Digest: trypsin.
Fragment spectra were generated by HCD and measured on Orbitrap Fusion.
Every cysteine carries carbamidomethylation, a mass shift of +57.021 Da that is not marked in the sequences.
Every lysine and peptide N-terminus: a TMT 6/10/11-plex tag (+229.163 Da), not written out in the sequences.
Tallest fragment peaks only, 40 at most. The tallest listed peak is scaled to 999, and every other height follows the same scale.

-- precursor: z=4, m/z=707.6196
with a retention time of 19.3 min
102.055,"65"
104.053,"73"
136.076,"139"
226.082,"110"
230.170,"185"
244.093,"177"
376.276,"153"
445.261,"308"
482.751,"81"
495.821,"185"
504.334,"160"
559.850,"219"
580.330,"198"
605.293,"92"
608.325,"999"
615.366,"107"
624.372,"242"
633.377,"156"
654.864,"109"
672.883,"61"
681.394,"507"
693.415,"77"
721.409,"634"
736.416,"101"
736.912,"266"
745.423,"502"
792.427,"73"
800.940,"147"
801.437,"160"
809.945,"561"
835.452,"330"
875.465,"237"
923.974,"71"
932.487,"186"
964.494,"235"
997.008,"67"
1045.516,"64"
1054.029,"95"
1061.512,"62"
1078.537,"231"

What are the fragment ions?
376.276: y1 | 504.334: y2 | 633.377: y3 | 495.821: y4++ | 559.850: y5++ | 624.372: y6++ | 681.394: y7++ | 745.423: y8++ | 809.945: y9++ | 875.465: y10++ | 932.487: y11++ | 997.008: y12++ | 1054.029: y13++ | 445.261: b2 | 608.325: b3 | 721.409: b4 | 835.452: b5 | 964.494: b6 | 1078.537: b7 | 615.366: y3-H2O | 672.883: y7-NH3++ | 736.416: y8-H2O++ | 736.912: y8-NH3++ | 800.940: y9-H2O++ | 801.437: y9-NH3++ | 923.974: y11-NH3++ | 1045.516: y13-NH3++ | 1061.512: b7-NH3 | 580.330: a3 | 693.415: a4 | 226.082: internal NE-H2O | 244.093: internal NE | 102.055: imm. E | 104.053: imm. M | 136.076: imm. Y | 230.170: whole tag

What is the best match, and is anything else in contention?
1. TNYINENMEQNEQKEQK - 99%